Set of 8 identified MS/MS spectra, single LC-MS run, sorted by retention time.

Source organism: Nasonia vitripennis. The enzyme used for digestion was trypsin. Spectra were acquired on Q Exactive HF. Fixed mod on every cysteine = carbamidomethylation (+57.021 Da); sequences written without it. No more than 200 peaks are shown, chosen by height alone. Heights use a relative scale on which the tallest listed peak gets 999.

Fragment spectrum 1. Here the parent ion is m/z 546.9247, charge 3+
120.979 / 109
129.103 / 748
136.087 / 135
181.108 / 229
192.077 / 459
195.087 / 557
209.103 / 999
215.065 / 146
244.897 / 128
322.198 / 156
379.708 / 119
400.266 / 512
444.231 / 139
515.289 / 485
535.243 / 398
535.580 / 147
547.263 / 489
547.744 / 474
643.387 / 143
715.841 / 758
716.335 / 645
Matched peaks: 400.27: y3 | 515.29: y4 | 643.39: y5 | 322.20: y5 2+ | 379.71: y6 2+ | 444.23: y7 2+ | 715.84: y12 2+ | 209.10: b2 | 181.11: a2 | 195.09: internal HG
Top hit: AHGHFSDEDKDKPR - 90%
Bonds covered: 6 of 13

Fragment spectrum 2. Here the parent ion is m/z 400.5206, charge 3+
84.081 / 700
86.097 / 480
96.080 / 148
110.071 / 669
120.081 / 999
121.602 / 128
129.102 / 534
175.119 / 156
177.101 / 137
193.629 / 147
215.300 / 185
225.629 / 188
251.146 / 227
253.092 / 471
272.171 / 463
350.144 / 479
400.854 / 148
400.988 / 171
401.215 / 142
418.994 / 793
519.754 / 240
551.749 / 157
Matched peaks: 225.63: y3 2+ | 551.75: y9 2+ | 350.14: b3 | 129.10: y1-H2O | 193.63: y3-CH4SO 2+ | 519.75: y9-CH4SO 2+ | 84.08: Imm-K-NH3 | 86.10: Imm-L/I | 110.07: Imm-H
Top hit: PDHLGDDM[Oxidation]RK - 90%
Bonds covered: 3 of 9

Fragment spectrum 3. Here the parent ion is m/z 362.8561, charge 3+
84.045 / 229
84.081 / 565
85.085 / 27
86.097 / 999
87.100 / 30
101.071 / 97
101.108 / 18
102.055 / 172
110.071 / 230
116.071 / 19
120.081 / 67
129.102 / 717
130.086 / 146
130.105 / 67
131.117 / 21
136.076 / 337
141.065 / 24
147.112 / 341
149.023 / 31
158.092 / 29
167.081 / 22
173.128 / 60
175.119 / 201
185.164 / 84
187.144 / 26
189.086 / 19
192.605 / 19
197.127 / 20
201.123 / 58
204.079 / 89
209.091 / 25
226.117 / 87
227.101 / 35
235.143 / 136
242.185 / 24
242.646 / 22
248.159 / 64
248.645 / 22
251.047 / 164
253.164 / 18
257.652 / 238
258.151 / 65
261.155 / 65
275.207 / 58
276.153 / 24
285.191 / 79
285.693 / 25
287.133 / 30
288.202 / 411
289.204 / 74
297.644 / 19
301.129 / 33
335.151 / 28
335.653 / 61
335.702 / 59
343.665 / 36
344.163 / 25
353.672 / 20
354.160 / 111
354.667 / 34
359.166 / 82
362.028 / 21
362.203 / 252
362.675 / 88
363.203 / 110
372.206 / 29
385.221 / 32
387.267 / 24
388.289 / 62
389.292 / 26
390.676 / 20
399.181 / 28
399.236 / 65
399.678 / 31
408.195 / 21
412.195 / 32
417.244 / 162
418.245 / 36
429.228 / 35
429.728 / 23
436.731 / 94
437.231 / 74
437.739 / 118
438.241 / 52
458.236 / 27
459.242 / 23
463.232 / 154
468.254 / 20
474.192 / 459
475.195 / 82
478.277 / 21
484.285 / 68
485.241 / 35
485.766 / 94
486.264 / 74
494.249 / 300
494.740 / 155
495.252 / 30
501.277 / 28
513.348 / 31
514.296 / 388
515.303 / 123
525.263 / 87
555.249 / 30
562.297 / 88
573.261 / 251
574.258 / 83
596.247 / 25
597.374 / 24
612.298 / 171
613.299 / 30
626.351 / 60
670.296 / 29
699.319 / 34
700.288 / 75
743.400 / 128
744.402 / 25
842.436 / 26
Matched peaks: 175.12: y1 | 288.20: y2 | 417.24: y3 | 514.30: y4 | 257.65: y4 2+ | 436.73: y7 2+ | 494.25: y8 2+ | 458.24: b4 | 573.26: b5 | 287.13: b5 2+ | 158.09: y1-NH3 | 399.24: y3-H2O | 248.65: y4-H2O 2+ | 612.30: y5-NH3 | 485.24: y8-H2O 2+ | 555.25: b5-H2O | 359.17: internal DRS | 474.19: internal DRSD | 84.05: Imm-E-H2O | 86.10: Imm-L/I | 102.06: Imm-E | 87.10: Imm-L/I isotope | 258.15: y4 2+ isotope | 289.20: y2 isotope | 418.25: y3 isotope | 437.23: y7 2+ isotope | 475.20: internal DRSD isotope | 515.30: y4 isotope | 613.30: y5-NH3 isotope
Top hit: VDRSDPELR - 99%
Bonds covered: 7 of 8

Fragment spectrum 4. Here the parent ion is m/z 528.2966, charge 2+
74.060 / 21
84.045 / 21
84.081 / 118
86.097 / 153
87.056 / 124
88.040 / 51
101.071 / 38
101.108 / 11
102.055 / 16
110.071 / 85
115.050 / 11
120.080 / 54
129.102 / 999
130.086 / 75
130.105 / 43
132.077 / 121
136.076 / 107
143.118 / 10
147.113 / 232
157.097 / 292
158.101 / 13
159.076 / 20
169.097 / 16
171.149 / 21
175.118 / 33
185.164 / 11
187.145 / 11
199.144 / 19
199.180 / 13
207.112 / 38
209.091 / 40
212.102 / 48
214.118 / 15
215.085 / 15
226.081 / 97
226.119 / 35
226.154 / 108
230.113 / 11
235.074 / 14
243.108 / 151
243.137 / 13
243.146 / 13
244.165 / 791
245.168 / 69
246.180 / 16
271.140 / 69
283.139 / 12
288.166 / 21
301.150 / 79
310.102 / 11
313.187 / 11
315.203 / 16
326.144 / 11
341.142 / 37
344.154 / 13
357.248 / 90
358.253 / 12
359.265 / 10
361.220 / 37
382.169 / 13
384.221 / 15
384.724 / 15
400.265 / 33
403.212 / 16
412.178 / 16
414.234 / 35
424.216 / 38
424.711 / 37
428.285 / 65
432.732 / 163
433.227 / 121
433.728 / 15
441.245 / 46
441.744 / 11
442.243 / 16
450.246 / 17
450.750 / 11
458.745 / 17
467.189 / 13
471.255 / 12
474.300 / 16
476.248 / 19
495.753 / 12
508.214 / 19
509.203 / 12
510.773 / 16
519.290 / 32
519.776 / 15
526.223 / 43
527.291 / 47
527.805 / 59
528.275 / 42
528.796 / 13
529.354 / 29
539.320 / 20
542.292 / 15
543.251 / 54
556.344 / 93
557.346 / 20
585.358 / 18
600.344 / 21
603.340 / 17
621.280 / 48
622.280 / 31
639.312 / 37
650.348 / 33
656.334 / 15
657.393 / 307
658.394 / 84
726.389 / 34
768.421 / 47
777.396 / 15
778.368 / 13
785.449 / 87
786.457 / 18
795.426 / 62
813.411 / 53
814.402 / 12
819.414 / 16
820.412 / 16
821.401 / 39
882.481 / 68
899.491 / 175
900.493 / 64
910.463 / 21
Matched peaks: 147.11: y1 | 244.17: y2 | 357.25: y3 | 428.29: y4 | 556.34: y5 | 657.39: y6 | 785.45: y7 | 899.49: y8 | 450.25: y8 2+ | 157.10: b2 | 271.14: b3 | 130.09: y1-NH3 | 226.15: y2-H2O | 539.32: y5-NH3 | 768.42: y7-NH3 | 384.22: y7-H2O 2+ | 441.25: y8-H2O 2+ | 382.17: b4-NH3 | 129.10: a2 | 243.15: a3 | 519.29: p-H2O 2+ | 519.78: p-NH3 2+ | 212.10: internal QT-H2O | 214.12: internal VN | 230.11: internal QT | 243.11: internal NQ | 283.14: internal TQA-H2O | 301.15: internal TQA | 313.19: internal QAL | 326.14: internal NQT-H2O | 344.15: internal NQT | 414.23: internal TQAL | 74.06: Imm-T | 84.05: Imm-Q-NH3 | 84.08: Imm-K-NH3 | 86.10: Imm-L/I | 87.06: Imm-N | 101.07: Imm-Q | 101.11: Imm-K | 130.11: a2 isotope | 158.10: b2 isotope | 245.17: y2 isotope | 358.25: y3 isotope | 441.74: y8-H2O 2+ isotope | 450.75: y8 2+ isotope | 557.35: y5 isotope | 658.39: y6 isotope | 786.46: y7 isotope | 900.49: y8 isotope
Top hit: GVNQTQALPK - 99%
Bonds covered: 8 of 9
Probably co-isolated: M[Oxidation]STDEIVSR [z=2] - 175.12: y1 | 235.07: b2 | 361.22: y3 | 474.30: y4 | 603.34: y5 | 819.41: y7

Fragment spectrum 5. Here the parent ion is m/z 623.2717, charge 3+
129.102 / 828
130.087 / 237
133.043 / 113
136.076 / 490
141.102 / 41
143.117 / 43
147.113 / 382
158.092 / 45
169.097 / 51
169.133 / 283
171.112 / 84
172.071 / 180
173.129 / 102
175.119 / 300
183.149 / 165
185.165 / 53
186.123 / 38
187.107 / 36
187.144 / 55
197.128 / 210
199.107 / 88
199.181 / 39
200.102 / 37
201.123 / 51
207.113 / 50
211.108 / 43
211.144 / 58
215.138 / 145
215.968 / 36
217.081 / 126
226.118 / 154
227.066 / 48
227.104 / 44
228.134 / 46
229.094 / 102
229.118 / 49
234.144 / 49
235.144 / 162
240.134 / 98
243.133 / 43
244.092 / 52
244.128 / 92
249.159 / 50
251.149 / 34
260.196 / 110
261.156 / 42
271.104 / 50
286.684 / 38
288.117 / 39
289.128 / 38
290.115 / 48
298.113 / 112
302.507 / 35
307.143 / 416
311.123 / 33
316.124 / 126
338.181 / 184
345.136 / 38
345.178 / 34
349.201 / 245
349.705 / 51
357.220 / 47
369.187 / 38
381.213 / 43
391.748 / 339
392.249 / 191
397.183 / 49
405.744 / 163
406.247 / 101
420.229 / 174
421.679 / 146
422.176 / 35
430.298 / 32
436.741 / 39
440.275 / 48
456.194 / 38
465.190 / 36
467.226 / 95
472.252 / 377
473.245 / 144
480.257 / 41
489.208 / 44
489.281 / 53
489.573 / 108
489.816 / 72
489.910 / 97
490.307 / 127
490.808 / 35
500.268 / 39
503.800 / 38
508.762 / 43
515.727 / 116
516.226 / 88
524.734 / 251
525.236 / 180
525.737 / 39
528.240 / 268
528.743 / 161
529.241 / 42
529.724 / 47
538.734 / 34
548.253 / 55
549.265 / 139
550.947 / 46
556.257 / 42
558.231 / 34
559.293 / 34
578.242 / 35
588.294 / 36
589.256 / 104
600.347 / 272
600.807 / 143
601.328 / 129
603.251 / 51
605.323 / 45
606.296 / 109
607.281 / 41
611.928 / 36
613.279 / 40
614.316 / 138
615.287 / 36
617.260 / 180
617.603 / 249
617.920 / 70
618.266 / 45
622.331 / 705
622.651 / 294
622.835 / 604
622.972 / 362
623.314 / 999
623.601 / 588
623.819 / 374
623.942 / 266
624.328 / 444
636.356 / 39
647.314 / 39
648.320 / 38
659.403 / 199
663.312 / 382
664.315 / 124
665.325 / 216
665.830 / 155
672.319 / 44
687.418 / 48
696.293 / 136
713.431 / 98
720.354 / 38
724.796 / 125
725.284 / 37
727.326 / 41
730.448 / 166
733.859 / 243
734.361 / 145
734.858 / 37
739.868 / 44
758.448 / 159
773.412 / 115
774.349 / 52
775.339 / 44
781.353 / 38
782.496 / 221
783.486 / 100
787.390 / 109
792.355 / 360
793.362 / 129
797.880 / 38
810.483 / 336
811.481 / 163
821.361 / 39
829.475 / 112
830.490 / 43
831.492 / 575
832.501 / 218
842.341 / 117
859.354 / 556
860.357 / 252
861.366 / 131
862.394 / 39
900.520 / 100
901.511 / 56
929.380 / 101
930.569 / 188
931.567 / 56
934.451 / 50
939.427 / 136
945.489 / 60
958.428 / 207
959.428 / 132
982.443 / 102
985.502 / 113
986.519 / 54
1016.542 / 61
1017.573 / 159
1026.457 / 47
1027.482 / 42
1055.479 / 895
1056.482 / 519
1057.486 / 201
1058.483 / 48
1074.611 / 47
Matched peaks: 147.11: y1 | 307.14: y2 | 420.23: y3 | 549.27: y4 | 663.31: y5 | 792.36: y6 | 939.43: y7 | 1026.46: y8 | 227.07: b2 | 727.33: b6 | 421.68: b7 2+ | 929.38: b8 | 465.19: b8 2+ | 538.73: b9 2+ | 603.25: b10 2+ | 724.80: b12 2+ | 129.10: y1-H2O | 130.09: y1-NH3 | 290.12: y2-NH3 | 774.35: y6-H2O | 456.19: b8-H2O 2+ | 529.72: b9-H2O 2+ | 617.60: p-NH3 3+ | 133.04: Imm-C(cam) | 422.18: b7 2+ isotope | 664.32: y5 isotope | 793.36: y6 isotope
Top hit: [Gln->pyro-Glu]-QDDKKEDSFENEICK - 99%
Bonds covered: 10 of 14

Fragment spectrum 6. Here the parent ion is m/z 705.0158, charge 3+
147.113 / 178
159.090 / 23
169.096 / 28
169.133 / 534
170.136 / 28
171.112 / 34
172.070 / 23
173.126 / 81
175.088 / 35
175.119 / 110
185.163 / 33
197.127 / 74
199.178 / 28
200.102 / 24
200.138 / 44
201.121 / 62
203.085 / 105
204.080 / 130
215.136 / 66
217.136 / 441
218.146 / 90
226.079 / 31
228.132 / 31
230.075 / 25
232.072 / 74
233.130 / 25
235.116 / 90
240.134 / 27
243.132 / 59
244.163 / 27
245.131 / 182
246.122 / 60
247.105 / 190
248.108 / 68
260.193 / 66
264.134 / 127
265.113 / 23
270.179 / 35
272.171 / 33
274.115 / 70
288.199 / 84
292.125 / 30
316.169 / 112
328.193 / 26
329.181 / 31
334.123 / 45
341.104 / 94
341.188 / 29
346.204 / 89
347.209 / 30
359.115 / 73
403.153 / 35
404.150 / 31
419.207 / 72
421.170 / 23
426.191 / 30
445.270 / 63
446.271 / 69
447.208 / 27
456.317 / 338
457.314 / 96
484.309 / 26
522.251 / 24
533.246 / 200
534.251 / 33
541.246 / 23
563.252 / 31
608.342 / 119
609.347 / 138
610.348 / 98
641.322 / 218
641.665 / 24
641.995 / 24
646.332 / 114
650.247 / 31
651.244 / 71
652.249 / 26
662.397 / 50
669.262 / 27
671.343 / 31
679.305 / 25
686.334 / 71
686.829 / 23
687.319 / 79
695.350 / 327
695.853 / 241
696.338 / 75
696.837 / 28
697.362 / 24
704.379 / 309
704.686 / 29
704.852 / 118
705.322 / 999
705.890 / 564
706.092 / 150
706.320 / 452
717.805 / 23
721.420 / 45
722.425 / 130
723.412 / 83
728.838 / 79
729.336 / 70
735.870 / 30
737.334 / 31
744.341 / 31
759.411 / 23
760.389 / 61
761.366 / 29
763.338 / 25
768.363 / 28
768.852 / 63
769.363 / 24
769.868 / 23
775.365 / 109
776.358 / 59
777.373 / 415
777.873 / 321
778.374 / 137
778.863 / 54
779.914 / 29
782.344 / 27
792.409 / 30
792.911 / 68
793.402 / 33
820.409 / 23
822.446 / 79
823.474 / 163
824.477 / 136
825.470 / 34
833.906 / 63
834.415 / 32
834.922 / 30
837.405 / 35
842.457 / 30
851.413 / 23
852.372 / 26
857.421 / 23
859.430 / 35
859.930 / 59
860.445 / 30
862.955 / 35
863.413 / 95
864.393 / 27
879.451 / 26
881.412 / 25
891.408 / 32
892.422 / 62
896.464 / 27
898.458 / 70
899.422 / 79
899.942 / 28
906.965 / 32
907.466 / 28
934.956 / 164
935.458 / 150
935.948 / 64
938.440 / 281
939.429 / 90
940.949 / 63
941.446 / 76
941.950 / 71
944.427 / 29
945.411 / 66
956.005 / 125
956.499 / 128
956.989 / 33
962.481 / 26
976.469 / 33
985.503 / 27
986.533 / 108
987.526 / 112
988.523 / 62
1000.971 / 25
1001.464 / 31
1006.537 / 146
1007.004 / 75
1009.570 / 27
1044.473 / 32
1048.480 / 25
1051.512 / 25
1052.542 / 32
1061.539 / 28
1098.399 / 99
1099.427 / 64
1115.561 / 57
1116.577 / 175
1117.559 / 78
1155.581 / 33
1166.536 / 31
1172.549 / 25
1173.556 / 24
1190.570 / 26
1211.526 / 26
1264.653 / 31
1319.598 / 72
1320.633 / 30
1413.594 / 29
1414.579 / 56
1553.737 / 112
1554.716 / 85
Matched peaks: 147.11: y1 | 260.19: y2 | 456.32: y4 | 759.41: y7 | 1061.54: y10 | 1190.57: y11 | 728.84: y13 2+ | 1553.74: y14 | 777.37: y14 2+ | 833.91: y15 2+ | 899.42: y16 2+ | 934.96: y17 2+ | 245.13: b2 | 316.17: b3 | 447.21: b4 | 842.46: y8-H2O | 768.36: y14-H2O 2+ | 768.85: y14-NH3 2+ | 763.34: b14-NH3 2+ | 217.14: a2 | 334.12: internal MAM | 729.34: y13 2+ isotope | 777.87: y14 2+ isotope | 778.37: y14 2+ 2nd isotope | 834.42: y15 2+ isotope | 834.92: y15 2+ 2nd isotope | 935.46: y17 2+ isotope
Top hit: LMAMIPHEESNTTSDPVIK - 90%
Bonds covered: 11 of 18

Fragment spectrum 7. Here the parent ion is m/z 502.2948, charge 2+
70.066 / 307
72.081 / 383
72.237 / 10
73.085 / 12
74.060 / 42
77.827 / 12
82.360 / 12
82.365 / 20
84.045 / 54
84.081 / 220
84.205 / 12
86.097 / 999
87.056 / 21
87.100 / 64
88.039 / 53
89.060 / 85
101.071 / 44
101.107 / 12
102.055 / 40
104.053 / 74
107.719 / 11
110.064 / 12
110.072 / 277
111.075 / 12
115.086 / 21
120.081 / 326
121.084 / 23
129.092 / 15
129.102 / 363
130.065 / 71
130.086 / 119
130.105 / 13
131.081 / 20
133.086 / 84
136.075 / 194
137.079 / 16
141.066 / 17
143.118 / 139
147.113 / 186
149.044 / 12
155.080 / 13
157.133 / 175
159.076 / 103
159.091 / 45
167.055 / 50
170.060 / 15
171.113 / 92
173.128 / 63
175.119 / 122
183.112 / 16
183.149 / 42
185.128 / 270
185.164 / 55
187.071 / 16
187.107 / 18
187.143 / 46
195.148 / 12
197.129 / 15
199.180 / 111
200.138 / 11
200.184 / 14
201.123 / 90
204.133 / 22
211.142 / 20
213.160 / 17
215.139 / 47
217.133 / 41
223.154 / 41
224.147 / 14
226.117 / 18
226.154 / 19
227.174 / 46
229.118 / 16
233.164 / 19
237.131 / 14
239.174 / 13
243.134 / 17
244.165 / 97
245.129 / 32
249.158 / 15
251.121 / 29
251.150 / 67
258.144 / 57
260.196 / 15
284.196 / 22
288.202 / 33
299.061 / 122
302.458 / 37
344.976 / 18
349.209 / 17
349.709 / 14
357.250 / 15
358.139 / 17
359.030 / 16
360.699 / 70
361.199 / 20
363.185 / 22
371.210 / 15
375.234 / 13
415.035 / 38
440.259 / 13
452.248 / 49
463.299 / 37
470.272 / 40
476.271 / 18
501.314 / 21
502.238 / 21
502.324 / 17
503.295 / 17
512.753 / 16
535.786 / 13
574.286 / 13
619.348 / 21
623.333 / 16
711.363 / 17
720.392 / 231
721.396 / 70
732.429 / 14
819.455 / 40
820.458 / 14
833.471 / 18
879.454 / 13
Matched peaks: 147.11: y1 | 363.19: y3 | 476.27: y4 | 623.33: y5 | 720.39: y6 | 360.70: y6 2+ | 819.46: y7 | 185.13: b2 | 284.20: b3 | 129.10: y1-H2O | 130.09: y1-NH3 | 258.14: y2-H2O | 157.13: a2 | 173.13: internal LS-CO | 183.11: internal LS-H2O | 185.16: internal LV-CO | 197.13: internal VP | 201.12: internal LS | 213.16: internal LV | 217.13: internal PF-CO | 245.13: internal PF | 574.29: internal PFLSE | 70.07: Imm-P | 72.08: Imm-V | 84.05: Imm-E-H2O | 84.08: Imm-K-NH3 | 86.10: Imm-L/I | 101.11: Imm-K | 102.06: Imm-E | 120.08: Imm-F | 73.09: Imm-V isotope | 87.10: Imm-L/I isotope | 121.08: Imm-F isotope | 130.11: y1-H2O isotope | 361.20: y6 2+ isotope | 721.40: y6 isotope | 820.46: y7 isotope
Top hit: ALVPFLSEK - 99%
Bonds covered: 6 of 8

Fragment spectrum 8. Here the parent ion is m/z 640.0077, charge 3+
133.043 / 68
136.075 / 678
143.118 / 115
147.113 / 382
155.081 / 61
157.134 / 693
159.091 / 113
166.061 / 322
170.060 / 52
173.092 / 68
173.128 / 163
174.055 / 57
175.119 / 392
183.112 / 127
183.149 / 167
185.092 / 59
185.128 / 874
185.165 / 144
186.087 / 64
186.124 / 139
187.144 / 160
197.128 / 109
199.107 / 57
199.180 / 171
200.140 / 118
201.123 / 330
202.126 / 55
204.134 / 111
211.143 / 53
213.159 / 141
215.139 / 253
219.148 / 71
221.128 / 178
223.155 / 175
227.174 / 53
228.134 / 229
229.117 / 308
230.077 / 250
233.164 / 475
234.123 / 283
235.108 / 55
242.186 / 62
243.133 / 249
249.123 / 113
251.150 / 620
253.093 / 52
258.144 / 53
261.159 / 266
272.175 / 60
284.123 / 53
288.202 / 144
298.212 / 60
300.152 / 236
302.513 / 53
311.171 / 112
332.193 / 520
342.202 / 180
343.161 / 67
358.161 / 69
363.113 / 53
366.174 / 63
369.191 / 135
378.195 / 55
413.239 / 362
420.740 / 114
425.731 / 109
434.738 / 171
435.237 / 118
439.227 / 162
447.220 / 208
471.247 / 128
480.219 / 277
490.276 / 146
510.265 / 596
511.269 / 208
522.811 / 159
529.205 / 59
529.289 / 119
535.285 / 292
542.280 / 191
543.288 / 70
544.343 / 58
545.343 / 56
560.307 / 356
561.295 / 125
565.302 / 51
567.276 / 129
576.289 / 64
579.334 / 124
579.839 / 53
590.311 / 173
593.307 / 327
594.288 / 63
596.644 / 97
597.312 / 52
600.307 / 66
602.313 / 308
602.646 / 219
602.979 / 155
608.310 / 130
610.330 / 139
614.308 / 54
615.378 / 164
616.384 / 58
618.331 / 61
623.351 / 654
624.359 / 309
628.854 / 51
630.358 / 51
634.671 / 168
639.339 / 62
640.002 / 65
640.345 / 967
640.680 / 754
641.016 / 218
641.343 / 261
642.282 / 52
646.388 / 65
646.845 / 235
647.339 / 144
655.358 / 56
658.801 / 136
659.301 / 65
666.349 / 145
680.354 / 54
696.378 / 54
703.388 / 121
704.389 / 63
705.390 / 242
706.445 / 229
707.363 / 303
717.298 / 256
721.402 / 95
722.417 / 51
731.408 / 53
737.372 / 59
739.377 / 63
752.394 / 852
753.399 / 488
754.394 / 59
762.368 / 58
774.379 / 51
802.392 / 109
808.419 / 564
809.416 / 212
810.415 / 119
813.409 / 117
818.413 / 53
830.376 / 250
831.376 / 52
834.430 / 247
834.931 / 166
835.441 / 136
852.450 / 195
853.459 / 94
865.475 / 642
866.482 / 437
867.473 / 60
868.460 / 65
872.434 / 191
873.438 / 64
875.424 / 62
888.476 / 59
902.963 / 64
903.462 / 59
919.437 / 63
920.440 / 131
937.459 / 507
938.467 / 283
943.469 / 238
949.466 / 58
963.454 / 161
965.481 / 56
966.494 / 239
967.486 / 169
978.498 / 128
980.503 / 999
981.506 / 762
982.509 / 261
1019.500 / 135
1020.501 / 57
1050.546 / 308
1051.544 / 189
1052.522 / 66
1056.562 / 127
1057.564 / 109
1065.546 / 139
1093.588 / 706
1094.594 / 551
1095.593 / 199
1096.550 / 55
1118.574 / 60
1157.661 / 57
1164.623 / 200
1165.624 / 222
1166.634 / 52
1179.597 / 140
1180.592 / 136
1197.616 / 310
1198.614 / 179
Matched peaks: 147.11: y1 | 332.19: y3 | 447.22: y4 | 560.31: y5 | 707.36: y6 | 808.42: y7 | 937.46: y8 | 1050.55: y9 | 1197.62: y10 | 834.43: y14 2+ | 902.96: y15 2+ | 602.31: y15 3+ | 251.15: b2 | 366.17: b3 | 480.22: b4 | 593.31: b5 | 721.40: b6 | 868.46: b7 | 434.74: b7 2+ | 258.14: y2-NH3 | 919.44: y8-H2O | 920.44: y8-NH3 | 1179.60: y10-H2O | 590.31: y10-H2O 2+ | 703.39: b6-H2O | 425.73: b7-H2O 2+ | 597.31: b10-H2O 2+ | 813.41: b14-H2O 2+ | 223.16: a2 | 640.00: p 3+ | 343.16: internal DNL | 435.24: b7 2+ isotope | 602.65: y15 3+ isotope | 602.98: y15 3+ 2nd isotope | 704.39: b6-H2O isotope | 809.42: y7 isotope | 810.42: y7 2nd isotope | 834.93: y14 2+ isotope | 903.46: y15 2+ isotope | 938.47: y8 isotope | 1051.54: y9 isotope | 1180.59: y10-H2O isotope | 1198.61: y10 isotope
Top hit: IHDNLKFLETFLDGQK - 99%
Bonds covered: 14 of 15
Probably co-isolated: LALDLEIATYR [z=2] - 175.12: y1 | 185.13: b2 | 298.21: b3 | 413.24: b4 | 439.23: y3 | 510.27: y4 | 623.35: y5 | 752.39: y6 | 865.48: y7 | 980.50: y8 | 1093.59: y9 | 1164.62: y10